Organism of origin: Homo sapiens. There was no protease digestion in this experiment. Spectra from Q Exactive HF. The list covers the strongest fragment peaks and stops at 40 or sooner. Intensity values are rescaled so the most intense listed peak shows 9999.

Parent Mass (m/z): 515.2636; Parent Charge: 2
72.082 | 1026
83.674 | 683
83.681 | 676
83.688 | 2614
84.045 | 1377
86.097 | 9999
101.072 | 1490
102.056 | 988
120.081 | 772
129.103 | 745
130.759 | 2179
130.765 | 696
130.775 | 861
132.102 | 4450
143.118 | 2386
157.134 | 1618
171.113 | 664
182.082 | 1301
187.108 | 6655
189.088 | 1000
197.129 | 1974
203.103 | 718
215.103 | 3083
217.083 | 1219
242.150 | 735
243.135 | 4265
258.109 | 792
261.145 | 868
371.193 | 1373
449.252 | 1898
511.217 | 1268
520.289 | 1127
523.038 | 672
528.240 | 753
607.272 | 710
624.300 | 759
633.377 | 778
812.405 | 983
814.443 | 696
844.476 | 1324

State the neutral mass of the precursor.
With 1.00728 as the proton mass, (m/z − 1.00728) × 2 = 1028.513 Da.

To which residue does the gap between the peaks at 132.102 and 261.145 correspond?
The observed gap, 129.043, agrees with the residue mass of glutamate (E), 129.043.

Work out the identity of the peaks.
86.10 (immonium L/I), 132.10 (y(1)), 243.14 (y(2)-H2O), 143.12 (a(2)), 101.07 (immonium Q), 84.05 (immonium E-H2O), 371.19 (y(3)-H2O), 511.22 (b(5)-NH3), 102.06 (immonium E), 261.15 (y(2)), 624.30 (b(6)-NH3), 528.24 (b(5)), 171.11 (b(2))

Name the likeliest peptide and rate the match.
1. GLDNQIQEI (prob. 98%)